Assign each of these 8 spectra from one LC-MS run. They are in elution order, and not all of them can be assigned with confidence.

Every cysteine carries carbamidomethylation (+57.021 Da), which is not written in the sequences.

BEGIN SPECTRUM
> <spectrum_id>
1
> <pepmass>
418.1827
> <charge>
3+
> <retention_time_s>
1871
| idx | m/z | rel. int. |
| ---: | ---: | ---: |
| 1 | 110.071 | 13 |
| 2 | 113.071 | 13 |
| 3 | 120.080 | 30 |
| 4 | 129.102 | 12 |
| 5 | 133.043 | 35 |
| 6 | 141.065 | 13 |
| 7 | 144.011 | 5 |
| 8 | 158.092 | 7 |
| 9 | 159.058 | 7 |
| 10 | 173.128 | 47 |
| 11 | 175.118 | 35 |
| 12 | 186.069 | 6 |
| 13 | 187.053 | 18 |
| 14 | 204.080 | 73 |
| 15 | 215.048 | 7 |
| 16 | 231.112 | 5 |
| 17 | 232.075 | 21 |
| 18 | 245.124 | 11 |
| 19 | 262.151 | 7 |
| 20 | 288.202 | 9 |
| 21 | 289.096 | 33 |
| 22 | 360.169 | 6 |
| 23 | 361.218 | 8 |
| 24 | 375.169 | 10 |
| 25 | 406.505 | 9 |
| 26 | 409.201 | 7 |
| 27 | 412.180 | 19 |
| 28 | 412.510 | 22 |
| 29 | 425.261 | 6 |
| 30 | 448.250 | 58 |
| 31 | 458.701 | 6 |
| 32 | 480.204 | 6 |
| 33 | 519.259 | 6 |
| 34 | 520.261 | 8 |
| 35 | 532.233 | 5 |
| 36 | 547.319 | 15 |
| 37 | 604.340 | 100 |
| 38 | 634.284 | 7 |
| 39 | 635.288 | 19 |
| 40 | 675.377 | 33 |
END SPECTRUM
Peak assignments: 175.118 is y1 +R | 288.202 is y2 +L | 425.261 is y3 +H | 375.169 is y8+++ | 158.092 is y1-NH3 | 480.204 is y7-NH3++ | 412.180 is p-H2O+++ | 412.510 is p-NH3+++ | 110.071 is imm. H | 120.080 is imm. F
Leading candidate: EFQQEQHLR with a calcium ion in place of two protons (+37.947 Da); the site is not settled
P(correct): 0.30
Other contenders: nothing close

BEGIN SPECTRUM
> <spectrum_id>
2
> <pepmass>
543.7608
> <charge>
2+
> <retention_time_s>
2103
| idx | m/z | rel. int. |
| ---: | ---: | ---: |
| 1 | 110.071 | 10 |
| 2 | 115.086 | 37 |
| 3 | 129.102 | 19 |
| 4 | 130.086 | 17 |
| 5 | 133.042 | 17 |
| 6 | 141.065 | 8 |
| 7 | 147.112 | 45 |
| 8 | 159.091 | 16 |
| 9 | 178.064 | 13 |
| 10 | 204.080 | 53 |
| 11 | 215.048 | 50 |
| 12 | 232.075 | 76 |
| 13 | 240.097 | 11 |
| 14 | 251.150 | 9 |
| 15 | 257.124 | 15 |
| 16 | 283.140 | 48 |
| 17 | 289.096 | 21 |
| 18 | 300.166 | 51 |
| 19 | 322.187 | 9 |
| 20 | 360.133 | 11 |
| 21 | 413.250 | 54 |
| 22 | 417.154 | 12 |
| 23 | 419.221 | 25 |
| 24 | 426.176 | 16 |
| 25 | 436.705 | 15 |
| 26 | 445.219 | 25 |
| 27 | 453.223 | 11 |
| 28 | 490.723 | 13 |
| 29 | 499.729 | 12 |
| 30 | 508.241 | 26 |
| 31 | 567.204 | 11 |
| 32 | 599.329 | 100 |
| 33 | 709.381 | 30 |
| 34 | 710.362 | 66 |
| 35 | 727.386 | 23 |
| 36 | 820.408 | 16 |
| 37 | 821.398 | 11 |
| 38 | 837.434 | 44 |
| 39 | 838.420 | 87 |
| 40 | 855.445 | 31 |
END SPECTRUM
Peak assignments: 147.112 is y1 +K | 300.166 is y2 +H[Oxidation] | 413.250 is y3 +L | 599.329 is y4 +W | 727.386 is y5 +Q | 855.445 is y6 +Q | 508.241 is y7++ +C | 232.075 is b2 +AC | 360.133 is b3 +Q | 129.102 is y1-H2O | 130.086 is y1-NH3 | 283.140 is y2-NH3 | 710.362 is y5-NH3 | 838.420 is y6-NH3 | 499.729 is y7-NH3++ | 204.080 is a2 | 257.124 is QQ internal | 289.096 is CQ internal | 417.154 is CQQ internal | 453.223 is WLH[Oxidation] internal | 110.071 is imm. H | 133.042 is imm. C(cam) | 159.091 is imm. W
Leading candidate: ACQQWLH[Oxidation]K
P(correct): 0.75
Other contenders: nothing close

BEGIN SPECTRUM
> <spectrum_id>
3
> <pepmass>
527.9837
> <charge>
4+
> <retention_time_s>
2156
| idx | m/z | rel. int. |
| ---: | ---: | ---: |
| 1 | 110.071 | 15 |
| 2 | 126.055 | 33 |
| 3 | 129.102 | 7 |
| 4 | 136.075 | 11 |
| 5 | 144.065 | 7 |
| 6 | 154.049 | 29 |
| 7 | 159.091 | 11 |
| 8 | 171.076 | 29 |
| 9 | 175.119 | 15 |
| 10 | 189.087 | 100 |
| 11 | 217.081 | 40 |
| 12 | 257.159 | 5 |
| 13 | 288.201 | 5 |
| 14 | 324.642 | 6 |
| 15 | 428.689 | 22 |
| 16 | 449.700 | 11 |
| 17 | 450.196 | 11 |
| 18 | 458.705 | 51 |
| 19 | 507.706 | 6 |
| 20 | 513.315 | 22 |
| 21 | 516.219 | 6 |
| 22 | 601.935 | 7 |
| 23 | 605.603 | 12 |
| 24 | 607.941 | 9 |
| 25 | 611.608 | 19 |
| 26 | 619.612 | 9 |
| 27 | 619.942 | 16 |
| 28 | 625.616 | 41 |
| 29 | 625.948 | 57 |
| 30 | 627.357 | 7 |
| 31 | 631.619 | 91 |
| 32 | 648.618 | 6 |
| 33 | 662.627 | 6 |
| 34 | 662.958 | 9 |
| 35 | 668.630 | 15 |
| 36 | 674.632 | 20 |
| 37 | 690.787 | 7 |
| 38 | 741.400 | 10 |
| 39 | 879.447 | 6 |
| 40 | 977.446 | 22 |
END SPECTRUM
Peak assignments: 175.119 is y1 +R | 288.201 is y2 +I | 513.315 is y4 +PQ | 257.159 is y4++ | 627.357 is y5 +N | 741.400 is y6 +N | 516.219 is y8++ +D[Cation:Ca]H | 690.787 is y10++ +YW | 607.941 is y14+++ | 631.619 is y15+++ +A | 674.632 is y16+++ +E | 217.081 is b2 +SE | 507.706 is y8-NH3++ | 189.087 is a2 | 110.071 is imm. H | 136.075 is imm. Y | 159.091 is imm. W
Leading candidate: SEAGRVEYWDHNNPQIR plus a calcium ion in place of two protons (+37.947 Da), site not determined
P(correct): 0.90
Other contenders: nothing close

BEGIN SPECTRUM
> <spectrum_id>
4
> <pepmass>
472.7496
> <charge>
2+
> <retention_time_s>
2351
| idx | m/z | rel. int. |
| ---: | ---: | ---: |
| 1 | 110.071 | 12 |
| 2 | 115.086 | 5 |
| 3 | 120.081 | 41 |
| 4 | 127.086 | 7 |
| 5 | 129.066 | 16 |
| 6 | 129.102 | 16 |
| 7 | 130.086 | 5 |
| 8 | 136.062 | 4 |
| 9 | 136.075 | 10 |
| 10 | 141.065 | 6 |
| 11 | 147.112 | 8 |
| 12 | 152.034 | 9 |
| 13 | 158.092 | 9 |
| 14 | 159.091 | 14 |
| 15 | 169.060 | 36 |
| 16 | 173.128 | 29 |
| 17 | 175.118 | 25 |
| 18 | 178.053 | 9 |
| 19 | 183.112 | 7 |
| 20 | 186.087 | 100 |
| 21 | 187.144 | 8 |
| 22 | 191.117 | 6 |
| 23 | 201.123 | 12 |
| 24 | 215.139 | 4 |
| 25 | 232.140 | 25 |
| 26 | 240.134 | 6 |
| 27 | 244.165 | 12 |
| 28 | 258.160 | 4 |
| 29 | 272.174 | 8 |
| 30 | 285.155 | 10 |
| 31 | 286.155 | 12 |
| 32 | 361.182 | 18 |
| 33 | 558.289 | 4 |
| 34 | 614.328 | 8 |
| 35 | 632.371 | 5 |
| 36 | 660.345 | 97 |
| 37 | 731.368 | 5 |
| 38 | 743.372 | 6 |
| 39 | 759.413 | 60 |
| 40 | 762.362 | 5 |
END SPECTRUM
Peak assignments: 175.118 is y1 +R | 232.140 is y2 +G | 361.182 is y3 +E | 660.345 is y5 +WI | 759.413 is y6 +V | 186.087 is b2 +GQ | 285.155 is b3 +V | 169.060 is b2-NH3 | 158.092 is a2 | 258.160 is VW-CO internal | 286.155 is VW internal | 159.091 is imm. W
Leading candidate: GQVWIEGR
P(correct): 0.98
Other contenders: nothing close

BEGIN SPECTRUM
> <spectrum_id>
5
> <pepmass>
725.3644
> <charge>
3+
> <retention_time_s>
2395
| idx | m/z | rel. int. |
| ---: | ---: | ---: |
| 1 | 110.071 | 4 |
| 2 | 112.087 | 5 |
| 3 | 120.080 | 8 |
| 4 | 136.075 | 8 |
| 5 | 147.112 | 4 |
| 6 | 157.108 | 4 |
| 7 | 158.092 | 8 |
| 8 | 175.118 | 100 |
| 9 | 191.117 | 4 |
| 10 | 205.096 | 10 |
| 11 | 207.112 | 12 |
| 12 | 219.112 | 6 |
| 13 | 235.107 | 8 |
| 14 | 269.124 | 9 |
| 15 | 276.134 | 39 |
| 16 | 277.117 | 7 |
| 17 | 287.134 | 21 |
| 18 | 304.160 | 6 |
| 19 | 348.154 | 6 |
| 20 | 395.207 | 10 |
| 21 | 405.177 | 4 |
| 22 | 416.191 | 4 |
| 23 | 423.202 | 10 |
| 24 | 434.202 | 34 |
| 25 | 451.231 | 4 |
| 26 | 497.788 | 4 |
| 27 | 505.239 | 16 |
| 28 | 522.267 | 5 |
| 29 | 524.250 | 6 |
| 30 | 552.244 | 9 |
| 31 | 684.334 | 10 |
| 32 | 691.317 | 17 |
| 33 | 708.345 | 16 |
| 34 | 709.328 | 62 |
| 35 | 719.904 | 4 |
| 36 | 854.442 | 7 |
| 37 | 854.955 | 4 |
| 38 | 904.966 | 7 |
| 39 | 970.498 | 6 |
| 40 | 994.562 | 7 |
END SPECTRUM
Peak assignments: 147.112 is y1 +K | 994.562 is y11 | 497.788 is y11++ | 719.904 is y15++ | 854.442 is y18++ +GPD | 904.966 is y19++ +T | 970.498 is y20++ +M | 235.107 is b2 +AY | 207.112 is a2 | 110.071 is imm. H | 136.075 is imm. Y
Leading candidate: AYMTGPDHGIHPLAN[Ammonia-loss]GGGKGLK
P(correct): 0.35
Other contenders: nothing close

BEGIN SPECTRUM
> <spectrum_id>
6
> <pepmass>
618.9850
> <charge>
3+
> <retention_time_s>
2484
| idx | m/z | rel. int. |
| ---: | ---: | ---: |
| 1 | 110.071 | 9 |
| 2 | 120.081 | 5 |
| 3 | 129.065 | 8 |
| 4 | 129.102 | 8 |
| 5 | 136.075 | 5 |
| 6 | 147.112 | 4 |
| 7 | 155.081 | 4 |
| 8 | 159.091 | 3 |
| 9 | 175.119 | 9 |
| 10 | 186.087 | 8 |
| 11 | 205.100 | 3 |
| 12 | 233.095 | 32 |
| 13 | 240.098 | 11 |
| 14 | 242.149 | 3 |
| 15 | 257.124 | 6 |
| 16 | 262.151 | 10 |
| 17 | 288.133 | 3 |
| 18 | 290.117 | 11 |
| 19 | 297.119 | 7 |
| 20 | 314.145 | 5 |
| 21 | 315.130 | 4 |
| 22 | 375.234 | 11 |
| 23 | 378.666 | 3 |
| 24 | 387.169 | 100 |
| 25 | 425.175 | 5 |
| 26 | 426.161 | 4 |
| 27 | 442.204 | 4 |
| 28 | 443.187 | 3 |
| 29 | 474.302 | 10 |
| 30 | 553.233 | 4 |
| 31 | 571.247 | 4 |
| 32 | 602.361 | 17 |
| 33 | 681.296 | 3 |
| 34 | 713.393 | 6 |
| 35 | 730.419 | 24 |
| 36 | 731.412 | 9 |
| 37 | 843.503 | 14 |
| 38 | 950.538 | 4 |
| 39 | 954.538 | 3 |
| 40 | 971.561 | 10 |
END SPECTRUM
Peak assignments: 175.119 is y1 +R | 262.151 is y2 +S | 375.234 is y3 +I | 474.302 is y4 +V | 602.361 is y5 +Q | 730.419 is y6 +Q | 843.503 is y7 +L | 971.561 is y8 +Q | 257.124 is b2 +QQ | 443.187 is b4 +Q[Deamidated]G | 571.247 is b5 +Q | 713.393 is y6-NH3 | 954.538 is y8-NH3 | 240.098 is b2-NH3 | 425.175 is b4-H2O | 426.161 is b4-NH3 | 553.233 is b5-H2O | 681.296 is b6-H2O | 314.145 is GQQ internal | 315.130 is QQ[Deamidated]G internal | 442.204 is QQGQ internal
Leading candidate: QQQ[Deamidated]GQQGQQLQQVISR
P(correct): 0.75
Other contenders: QQQGQ[Deamidated]QGQQLQQVISR (0.10); QQ[Deamidated]QGQQGQQLQQVISR (0.05)

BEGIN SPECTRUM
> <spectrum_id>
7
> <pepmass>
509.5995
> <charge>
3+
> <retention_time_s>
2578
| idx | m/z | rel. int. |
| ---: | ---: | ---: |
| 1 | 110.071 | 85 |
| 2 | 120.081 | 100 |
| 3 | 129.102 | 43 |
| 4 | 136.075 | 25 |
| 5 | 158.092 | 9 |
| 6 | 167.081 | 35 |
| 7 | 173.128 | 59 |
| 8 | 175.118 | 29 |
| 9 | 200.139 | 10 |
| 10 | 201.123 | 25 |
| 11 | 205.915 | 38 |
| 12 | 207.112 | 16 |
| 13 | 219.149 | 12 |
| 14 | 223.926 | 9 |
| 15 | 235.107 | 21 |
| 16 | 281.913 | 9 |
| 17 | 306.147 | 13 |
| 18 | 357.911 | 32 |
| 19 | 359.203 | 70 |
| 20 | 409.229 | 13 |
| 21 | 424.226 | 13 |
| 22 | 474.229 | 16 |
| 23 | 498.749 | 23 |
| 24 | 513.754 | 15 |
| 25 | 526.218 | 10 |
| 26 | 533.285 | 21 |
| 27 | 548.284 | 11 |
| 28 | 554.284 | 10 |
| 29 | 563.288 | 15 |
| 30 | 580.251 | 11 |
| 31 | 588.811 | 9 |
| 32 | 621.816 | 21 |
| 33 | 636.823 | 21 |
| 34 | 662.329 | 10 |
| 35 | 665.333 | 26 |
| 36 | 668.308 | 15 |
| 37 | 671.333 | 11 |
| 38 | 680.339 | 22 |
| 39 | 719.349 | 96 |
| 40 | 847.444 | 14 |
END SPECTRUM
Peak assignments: none made
Leading candidate: not identified

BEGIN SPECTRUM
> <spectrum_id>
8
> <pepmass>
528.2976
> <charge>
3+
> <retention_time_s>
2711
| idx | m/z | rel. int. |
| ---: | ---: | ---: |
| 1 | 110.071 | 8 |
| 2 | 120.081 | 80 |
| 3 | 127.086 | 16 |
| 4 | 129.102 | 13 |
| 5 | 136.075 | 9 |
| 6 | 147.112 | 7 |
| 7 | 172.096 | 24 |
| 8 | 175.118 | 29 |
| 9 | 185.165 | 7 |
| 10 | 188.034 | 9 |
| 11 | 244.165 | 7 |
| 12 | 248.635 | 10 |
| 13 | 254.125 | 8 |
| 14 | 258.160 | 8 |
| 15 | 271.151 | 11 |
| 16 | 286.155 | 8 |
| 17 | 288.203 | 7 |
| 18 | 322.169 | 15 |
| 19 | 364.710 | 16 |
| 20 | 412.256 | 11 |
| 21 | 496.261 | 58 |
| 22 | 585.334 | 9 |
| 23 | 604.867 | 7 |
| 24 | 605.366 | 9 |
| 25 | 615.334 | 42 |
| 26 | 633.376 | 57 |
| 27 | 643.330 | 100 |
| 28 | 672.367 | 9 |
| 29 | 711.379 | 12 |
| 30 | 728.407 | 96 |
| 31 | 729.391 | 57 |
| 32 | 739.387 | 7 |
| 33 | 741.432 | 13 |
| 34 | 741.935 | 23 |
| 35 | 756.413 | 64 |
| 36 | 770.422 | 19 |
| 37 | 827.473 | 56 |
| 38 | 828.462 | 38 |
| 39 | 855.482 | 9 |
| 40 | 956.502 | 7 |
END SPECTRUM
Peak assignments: 175.118 is y1 +R | 288.203 is y2 +L | 728.407 is y7 | 827.473 is y8 +V | 271.151 is b2 +NR | 496.261 is b4 +PQ | 248.635 is b4++ | 643.330 is b5 +F | 322.169 is b5++ | 756.413 is b6 +L | 855.482 is b7 +V | 585.334 is y5-NH3 | 711.379 is y7-NH3 | 254.125 is b2-NH3 | 739.387 is b6-NH3 | 615.334 is a5 | 120.081 is imm. F
Leading candidate: NRPQFLVGS[Dehydrated]NSLLR
P(correct): 0.70
Other contenders: NRPQFLVGSNS[Dehydrated]LLR (0.10)

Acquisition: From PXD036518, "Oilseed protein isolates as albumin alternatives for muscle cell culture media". Sample conditions: organism: Brassica napus; material: rapeseed protein isolate; extract: alkaline extraction, acid precipitation, soluble at pH 7.2, ultrafiltration 3 kDa. The digestion used trypsin. Which instrument and fragmentation? Orbitrap Exploris 480 and HCD.